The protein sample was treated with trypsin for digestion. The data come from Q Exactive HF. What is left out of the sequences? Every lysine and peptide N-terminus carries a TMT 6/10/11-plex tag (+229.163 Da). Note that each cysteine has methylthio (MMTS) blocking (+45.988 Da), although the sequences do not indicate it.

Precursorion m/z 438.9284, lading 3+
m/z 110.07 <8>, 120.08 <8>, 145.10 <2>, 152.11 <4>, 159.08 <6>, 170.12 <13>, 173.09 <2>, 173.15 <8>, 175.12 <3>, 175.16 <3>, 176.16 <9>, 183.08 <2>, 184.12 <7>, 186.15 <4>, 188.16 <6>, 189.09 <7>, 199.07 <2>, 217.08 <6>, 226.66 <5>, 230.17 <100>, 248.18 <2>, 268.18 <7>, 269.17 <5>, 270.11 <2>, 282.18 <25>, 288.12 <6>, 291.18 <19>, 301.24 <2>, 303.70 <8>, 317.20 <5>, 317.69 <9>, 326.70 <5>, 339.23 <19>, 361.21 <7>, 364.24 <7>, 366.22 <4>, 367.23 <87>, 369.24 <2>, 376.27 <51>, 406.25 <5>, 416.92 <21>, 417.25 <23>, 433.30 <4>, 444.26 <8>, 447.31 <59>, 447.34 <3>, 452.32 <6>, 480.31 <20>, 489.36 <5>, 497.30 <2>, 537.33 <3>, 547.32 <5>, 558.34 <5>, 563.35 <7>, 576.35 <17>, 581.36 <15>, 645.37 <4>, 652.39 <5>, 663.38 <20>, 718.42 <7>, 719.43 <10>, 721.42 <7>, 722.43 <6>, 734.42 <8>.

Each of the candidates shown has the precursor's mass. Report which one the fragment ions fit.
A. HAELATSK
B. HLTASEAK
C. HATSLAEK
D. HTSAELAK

B

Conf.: 99%
What each peak is: 376.27 -> y1 | 447.31 -> y2 | 576.35 -> y3 | 663.38 -> y4 | 734.42 -> y5 | 367.23 -> b1 | 184.12 -> b1²⁺ | 480.31 -> b2 | 581.36 -> b3 | 291.18 -> b3²⁺ | 652.39 -> b4 | 326.70 -> b4²⁺ | 558.34 -> y3-H2O | 645.37 -> y4-H2O | 563.35 -> b3-H2O | 282.18 -> b3-H2O²⁺ | 317.69 -> b4-H2O²⁺ | 721.42 -> b5-H2O | 361.21 -> b5-H2O²⁺ | 339.23 -> a1 | 452.32 -> a2 | 145.10 -> int. TA-CO | 159.08 -> int. AS | 173.09 -> int. TA | 189.09 -> int. SE-CO | 199.07 -> int. SE-H2O | 217.08 -> int. SE | 270.11 -> int. ASE-H2O | 288.12 -> int. ASE | 110.07 -> immonium H | 230.17 -> whole tag